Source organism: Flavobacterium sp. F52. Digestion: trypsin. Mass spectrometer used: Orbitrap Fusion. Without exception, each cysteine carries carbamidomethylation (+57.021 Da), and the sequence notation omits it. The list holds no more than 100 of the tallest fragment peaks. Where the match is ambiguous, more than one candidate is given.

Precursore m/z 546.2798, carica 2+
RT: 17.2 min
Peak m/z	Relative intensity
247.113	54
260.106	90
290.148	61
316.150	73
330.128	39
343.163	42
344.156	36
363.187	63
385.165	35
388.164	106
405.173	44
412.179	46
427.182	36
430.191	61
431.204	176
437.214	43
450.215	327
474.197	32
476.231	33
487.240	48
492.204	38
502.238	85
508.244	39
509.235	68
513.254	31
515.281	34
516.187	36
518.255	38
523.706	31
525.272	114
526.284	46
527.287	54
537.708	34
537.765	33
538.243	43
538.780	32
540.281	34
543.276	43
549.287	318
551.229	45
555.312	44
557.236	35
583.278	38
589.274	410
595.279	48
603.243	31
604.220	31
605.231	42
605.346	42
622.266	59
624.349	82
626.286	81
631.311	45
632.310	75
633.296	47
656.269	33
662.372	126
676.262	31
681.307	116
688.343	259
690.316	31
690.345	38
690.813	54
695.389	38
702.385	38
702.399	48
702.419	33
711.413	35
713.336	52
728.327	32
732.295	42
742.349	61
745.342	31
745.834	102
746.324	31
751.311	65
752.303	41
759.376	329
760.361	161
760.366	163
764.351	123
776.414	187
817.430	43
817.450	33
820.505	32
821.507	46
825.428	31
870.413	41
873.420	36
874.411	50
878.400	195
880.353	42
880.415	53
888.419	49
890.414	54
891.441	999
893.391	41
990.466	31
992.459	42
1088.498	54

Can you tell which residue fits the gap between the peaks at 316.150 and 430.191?
That is a gap of 114.041, so it matches asparagine (N) (residue mass 114.043).

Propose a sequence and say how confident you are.
* TVDNLVSTDK (99%)

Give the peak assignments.
b(3)+ = 316.150; int DNL = 343.163; y(3)+ = 363.187; b(4)-H2O+ = 412.179; b(4)+ = 430.191; y(8)-H2O++ = 437.214; y(4)+ = 450.215; y(9)-NH3++ = 487.240; a(5)+ = 515.281; prec-NH3++ = 537.765; b(5)+ = 543.276; y(5)+ = 549.287; y(6)+ = 662.372; y(7)+ = 776.414; y(8)-NH3+ = 874.411; y(8)+ = 891.441